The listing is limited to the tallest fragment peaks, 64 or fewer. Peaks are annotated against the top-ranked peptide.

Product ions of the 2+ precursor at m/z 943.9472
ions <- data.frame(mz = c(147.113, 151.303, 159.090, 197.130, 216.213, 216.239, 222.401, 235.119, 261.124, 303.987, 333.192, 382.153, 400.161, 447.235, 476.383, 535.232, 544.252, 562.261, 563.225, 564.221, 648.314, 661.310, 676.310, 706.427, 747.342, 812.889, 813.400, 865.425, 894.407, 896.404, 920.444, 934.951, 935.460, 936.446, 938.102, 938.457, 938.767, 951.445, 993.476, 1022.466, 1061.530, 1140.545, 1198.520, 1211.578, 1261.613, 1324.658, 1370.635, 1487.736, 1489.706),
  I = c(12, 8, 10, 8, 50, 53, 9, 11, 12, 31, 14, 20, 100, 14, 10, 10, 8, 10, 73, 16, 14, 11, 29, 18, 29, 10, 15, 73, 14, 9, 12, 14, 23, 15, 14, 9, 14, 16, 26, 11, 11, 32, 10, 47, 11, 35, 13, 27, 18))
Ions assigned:
m/z 400.16: b3
m/z 563.23: b4
m/z 865.43: y7
m/z 1211.58: y11
m/z 1324.66: y12
m/z 1140.55: y10
m/z 747.34: b6
m/z 676.31: b5
m/z 1487.74: y13
m/z 993.48: y9
m/z 935.46: precursor-H2O++ 13C
m/z 382.15: b3-H2O
m/z 951.45: b8
m/z 936.45: y8
m/z 894.41: b7
m/z 934.95: precursor-H2O++
m/z 648.31: a5
m/z 333.19: y2
m/z 447.24: y3
m/z 147.11: y1
m/z 1022.47: b9
m/z 535.23: a4
m/z 159.09: Imm-W
m/z 562.26: y10-NH3++
m/z 812.89: y14++
Peptide: DFHYIAFGAPGTYNWK, probability 99%
Modifications: none
Formula: C92H119N21O23
Error: +0.6 ppm
Explained intensity: 64%
Backbone bonds with an ion: 11 of 15
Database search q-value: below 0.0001
Taxon: Bos taurus

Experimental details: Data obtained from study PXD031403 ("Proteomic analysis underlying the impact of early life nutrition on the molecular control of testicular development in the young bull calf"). Species of origin: Bos taurus. The sample: material: testes parenchyma. Enzyme: trypsin. The spectra come from Q Exactive, and fragmentation was by HCD.